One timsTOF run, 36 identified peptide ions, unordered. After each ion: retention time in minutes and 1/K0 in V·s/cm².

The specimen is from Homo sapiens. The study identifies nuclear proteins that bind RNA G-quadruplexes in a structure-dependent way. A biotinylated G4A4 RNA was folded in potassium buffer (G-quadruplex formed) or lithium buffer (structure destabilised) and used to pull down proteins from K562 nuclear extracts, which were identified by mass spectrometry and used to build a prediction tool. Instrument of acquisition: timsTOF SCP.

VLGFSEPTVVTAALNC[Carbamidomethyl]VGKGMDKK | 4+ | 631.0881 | 37.0 min | 0.879
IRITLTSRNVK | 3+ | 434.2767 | 15.0 min | 0.764
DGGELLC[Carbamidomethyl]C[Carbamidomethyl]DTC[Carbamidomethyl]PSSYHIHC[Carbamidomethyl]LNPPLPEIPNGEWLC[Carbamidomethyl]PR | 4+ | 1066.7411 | 37.2 min | 0.960
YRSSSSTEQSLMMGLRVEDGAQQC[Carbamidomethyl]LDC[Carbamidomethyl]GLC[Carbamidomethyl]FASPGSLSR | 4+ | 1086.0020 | 36.9 min | 0.964
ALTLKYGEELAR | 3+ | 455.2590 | 22.8 min | 0.774
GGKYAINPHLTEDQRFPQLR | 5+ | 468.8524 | 22.1 min | 0.782
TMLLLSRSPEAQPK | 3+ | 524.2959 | 21.3 min | 0.830
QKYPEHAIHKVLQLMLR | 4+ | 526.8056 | 27.8 min | 0.870
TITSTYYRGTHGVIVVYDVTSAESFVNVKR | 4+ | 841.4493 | 30.6 min | 1.069
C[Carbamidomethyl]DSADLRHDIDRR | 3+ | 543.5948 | 13.2 min | 0.801
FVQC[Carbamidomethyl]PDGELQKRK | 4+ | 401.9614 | 12.1 min | 0.688
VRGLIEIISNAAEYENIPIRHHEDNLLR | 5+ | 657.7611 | 35.1 min | 0.888
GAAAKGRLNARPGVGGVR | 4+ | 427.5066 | 8.9 min | 0.791
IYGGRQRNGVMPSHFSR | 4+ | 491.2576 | 13.2 min | 0.841
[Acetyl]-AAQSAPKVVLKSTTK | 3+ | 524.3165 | 15.7 min | 0.815
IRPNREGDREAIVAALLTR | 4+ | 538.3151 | 26.1 min | 0.846
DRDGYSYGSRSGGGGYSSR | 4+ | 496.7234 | 11.5 min | 0.820
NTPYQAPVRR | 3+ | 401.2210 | 10.7 min | 0.708
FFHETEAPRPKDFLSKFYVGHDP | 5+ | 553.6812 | 28.6 min | 0.858
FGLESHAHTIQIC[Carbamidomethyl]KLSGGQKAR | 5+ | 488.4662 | 17.5 min | 0.838
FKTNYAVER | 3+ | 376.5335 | 14.0 min | 0.708
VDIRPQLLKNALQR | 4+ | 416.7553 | 25.9 min | 0.782
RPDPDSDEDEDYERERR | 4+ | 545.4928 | 10.1 min | 0.765
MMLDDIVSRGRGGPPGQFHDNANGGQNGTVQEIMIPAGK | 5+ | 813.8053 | 29.7 min | 1.069
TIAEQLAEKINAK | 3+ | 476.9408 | 25.9 min | 0.806
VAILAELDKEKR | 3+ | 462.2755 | 21.3 min | 0.758
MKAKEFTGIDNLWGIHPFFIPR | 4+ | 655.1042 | 38.6 min | 0.925
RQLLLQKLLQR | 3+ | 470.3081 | 26.9 min | 0.773
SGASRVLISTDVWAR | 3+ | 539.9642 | 26.2 min | 0.802
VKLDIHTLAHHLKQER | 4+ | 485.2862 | 18.6 min | 0.799
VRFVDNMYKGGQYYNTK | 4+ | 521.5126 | 20.1 min | 0.844
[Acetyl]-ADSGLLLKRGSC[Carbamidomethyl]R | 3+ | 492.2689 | 19.0 min | 0.792
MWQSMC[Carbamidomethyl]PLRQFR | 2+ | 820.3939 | 28.0 min | 1.072
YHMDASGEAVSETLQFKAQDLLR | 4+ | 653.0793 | 32.6 min | 0.916
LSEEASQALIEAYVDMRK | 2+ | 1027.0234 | 36.1 min | 1.276
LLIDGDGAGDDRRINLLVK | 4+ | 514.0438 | 27.3 min | 0.813